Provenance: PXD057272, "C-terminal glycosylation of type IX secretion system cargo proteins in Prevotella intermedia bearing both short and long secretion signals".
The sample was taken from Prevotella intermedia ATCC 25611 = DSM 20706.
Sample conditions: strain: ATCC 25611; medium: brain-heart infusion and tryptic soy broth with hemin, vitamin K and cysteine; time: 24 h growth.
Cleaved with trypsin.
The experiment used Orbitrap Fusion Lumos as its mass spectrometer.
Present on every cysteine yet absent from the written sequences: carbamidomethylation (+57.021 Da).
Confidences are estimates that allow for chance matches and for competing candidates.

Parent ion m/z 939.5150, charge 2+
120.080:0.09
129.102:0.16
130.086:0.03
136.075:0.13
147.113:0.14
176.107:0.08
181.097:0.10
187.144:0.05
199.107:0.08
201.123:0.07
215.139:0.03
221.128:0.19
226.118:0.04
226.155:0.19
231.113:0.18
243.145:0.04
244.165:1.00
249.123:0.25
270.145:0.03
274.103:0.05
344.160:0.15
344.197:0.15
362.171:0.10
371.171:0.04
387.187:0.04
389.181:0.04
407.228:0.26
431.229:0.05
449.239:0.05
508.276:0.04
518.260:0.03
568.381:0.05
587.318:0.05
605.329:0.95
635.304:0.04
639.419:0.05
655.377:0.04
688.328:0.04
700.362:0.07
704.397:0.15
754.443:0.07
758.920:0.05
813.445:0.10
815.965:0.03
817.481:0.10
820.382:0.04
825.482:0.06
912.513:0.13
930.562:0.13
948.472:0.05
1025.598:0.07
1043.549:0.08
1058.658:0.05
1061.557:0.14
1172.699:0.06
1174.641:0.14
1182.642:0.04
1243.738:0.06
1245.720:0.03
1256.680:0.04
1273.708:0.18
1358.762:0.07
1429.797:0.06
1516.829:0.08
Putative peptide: FTISADANKLLVPTYPK
How sure: 0.90
Other possibilities: none
PTMs: none | Calculated monoisotopic mass: 1877.0299 Da | Share of listed intensity explained: 87% | Observed mass: 1877.015 Da | Stretches of unproven order: F1-T2
What each peak is: [(147.11, "y1"), (244.17, "y2"), (407.23, "y3"), (508.28, "y4"), (605.33, "y5"), (704.40, "y6"), (817.48, "y7"), (930.56, "y8"), (1058.66, "y9"), (1172.70, "y10"), (1243.74, "y11"), (1358.76, "y12"), (1429.80, "y13"), (1516.83, "y14"), (758.92, "y14^2"), (249.12, "b2"), (449.24, "b4"), (635.30, "b6"), (820.38, "b8"), (948.47, "b9"), (1061.56, "b10"), (1174.64, "b11"), (1273.71, "b12"), (129.10, "y1-H2O"), (130.09, "y1-NH3"), (226.16, "y2-H2O"), (587.32, "y5-H2O"), (231.11, "b2-H2O"), (344.20, "b3-H2O"), (431.23, "b4-H2O"), (688.33, "b7-H2O"), (1043.55, "b10-H2O"), (1256.68, "b12-NH3"), (221.13, "a2"), (1245.72, "a12"), (181.10, "internal PT-H2O"), (187.14, "internal TI-CO"), (199.11, "internal PT"), (201.12, "internal IS"), (215.14, "internal TI"), (243.15, "internal NK"), (274.10, "internal SAD"), (344.16, "internal PTY-H2O"), (362.17, "internal PTY"), (387.19, "internal ISAD"), (120.08, "imm F"), (136.08, "imm Y")]